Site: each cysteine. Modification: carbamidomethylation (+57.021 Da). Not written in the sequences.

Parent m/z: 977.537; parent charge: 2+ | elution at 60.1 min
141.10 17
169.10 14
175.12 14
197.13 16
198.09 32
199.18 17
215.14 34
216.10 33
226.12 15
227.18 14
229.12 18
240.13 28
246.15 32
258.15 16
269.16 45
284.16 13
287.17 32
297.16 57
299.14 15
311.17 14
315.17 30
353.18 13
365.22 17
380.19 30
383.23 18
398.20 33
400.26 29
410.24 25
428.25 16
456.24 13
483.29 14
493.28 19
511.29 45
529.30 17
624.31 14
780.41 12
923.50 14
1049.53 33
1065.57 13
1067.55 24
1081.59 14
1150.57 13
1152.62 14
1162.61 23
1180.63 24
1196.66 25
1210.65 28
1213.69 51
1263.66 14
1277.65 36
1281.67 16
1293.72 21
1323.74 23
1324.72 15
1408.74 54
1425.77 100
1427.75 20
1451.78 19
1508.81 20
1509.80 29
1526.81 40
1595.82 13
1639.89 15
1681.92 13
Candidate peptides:
1) AGSVLTPDLRAELQGSLLN | 0.99
Modified residues: none
Formula: C84H144N24O29
Theoretical neutral mass: 1953.0531 Da
Explained intensity: 60%
Bonds covered: 12 of 18
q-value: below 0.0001
From protein: Roadblock/LC7 domain-containing protein (OGH68_26220, A0ABY6IIF8)
Organism: Streptomyces peucetius
Fragment matches: y2 = 246.15 | y11 = 1213.69 | y13 = 1425.77 | y14 = 1526.81 | y15 = 1639.89 | b3 = 216.10 | b4 = 315.17 | b5 = 428.25 | b6 = 529.30 | b11 = 1081.59 | b12 = 1210.65 | b13 = 1323.74 | b14 = 1451.78 | b15 = 1508.81 | b16 = 1595.82 | y2-NH3 = 229.12 | y11-NH3 = 1196.66 | y13-NH3 = 1408.74 | y14-NH3 = 1509.80 | b3-H2O = 198.09 | b4-H2O = 297.16 | b5-H2O = 410.24 | b6-H2O = 511.29 | a4 = 287.17 | a5 = 400.26 | LT-H2O internal = 197.13 | LL-CO internal = 199.18 | LT internal = 215.14 | LL internal = 227.18 | GSL-H2O internal = 240.13 | GSL internal = 258.15

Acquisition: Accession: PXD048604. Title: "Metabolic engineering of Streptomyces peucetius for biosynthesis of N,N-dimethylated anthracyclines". The specimen is from Streptomyces peucetius subsp. caesius. Proteolytic enzyme: trypsin. The instrument was Q Exactive HF, and the fragmentation method was HCD.